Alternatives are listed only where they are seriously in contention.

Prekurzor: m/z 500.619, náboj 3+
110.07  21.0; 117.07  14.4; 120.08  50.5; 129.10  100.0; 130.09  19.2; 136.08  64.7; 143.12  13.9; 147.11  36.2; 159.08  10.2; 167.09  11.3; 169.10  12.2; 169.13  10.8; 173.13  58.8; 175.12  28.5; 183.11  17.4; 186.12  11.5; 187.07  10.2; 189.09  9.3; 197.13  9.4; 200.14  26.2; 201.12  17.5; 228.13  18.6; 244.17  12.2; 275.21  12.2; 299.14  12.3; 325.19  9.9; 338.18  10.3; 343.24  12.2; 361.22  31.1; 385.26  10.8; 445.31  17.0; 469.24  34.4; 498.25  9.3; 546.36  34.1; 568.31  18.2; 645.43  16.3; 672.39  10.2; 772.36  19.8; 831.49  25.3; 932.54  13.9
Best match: [Carbamidomethyl]-SPVQVTGEVTGLKK, probability 0.75
Measured neutral mass: 1498.835 Da
Explained peaks:
110.07  21.0 <?>; 117.07  14.4 <a1>; 120.08  50.5 <?>; 129.10  100.0 <y1-H2O>; 130.09  19.2 <y1-NH3>; 136.08  64.7 <?>; 143.12  13.9 <?>; 147.11  36.2 <y1>; 159.08  10.2 <?>; 167.09  11.3 <?>; 169.10  12.2 <?>; 169.13  10.8 <?>; 173.13  58.8 <?>; 175.12  28.5 <?>; 183.11  17.4 <?>; 186.12  11.5 <?>; 187.07  10.2 <?>; 189.09  9.3 <?>; 197.13  9.4 <?>; 200.14  26.2 <?>; 201.12  17.5 <?>; 228.13  18.6 <?>; 244.17  12.2 <?>; 275.21  12.2 <y2>; 299.14  12.3 <?>; 325.19  9.9 <int PVQ>; 338.18  10.3 <?>; 343.24  12.2 <?>; 361.22  31.1 <?>; 385.26  10.8 <?>; 445.31  17.0 <y4>; 469.24  34.4 <b4>; 498.25  9.3 <?>; 546.36  34.1 <y5>; 568.31  18.2 <b5>; 645.43  16.3 <y6>; 672.39  10.2 <?>; 772.36  19.8 <?>; 831.49  25.3 <y8>; 932.54  13.9 <y9>

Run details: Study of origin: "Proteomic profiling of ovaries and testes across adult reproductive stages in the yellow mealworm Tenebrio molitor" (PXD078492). Material from Tenebrio molitor was analysed. Sample details: material: ovary; time: 1 days post-eclosion. The protease used was trypsin. Fragmentation: HCD; instrument: Q Exactive HF.